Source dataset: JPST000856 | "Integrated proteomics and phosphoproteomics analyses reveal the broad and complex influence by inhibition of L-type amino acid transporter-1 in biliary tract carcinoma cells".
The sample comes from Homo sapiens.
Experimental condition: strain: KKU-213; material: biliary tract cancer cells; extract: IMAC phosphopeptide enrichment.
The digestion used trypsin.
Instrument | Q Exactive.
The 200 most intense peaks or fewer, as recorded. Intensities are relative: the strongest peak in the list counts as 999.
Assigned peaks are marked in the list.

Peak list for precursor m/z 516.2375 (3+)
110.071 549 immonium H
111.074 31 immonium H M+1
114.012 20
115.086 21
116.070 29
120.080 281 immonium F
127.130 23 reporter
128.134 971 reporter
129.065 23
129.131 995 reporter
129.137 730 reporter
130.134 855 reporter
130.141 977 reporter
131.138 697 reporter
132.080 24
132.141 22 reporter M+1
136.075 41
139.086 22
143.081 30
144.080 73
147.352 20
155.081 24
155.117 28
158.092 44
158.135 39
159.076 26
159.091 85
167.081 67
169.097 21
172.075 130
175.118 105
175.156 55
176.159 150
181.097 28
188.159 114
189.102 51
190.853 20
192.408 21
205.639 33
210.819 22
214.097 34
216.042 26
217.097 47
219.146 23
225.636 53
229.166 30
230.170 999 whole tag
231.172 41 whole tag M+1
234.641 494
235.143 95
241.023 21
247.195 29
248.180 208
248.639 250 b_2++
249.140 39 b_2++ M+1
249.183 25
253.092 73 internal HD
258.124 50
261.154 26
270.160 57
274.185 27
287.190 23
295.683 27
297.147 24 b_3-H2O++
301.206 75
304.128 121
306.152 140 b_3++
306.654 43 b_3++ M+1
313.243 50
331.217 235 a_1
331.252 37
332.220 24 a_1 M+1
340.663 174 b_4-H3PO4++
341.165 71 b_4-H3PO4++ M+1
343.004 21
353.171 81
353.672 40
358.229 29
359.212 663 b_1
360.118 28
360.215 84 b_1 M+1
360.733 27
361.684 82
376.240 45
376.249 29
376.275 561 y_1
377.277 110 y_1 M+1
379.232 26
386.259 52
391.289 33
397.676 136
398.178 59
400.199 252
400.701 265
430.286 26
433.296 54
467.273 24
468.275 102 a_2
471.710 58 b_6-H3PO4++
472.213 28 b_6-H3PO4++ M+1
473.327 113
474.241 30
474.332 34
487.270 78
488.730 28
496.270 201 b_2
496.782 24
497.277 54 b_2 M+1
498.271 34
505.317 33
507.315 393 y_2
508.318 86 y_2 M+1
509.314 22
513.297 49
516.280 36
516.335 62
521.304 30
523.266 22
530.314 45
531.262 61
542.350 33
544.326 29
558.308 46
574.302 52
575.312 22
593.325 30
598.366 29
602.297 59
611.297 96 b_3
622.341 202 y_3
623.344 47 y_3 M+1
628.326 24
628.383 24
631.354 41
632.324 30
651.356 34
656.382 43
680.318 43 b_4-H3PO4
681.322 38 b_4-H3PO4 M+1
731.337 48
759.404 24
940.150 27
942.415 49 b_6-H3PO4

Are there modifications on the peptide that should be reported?
Yes, it is modified: a TMT 6/10/11-plex tag on the N-terminus, phosphorylation on S4 and a TMT 6/10/11-plex tag on K8.

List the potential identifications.
[TMT6plex]-EHDS[Phospho]FDMK[TMT6plex], probability 0.99

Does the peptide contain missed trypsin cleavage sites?
No missed sites.

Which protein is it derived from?
tRNA (32-2'-O)-methyltransferase regulator THADA (THADA, Q6YHU6), residues 1012 to 1019.

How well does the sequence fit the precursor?
Using the theoretical m/z of 516.2386, one obtains an error of -2.2 ppm.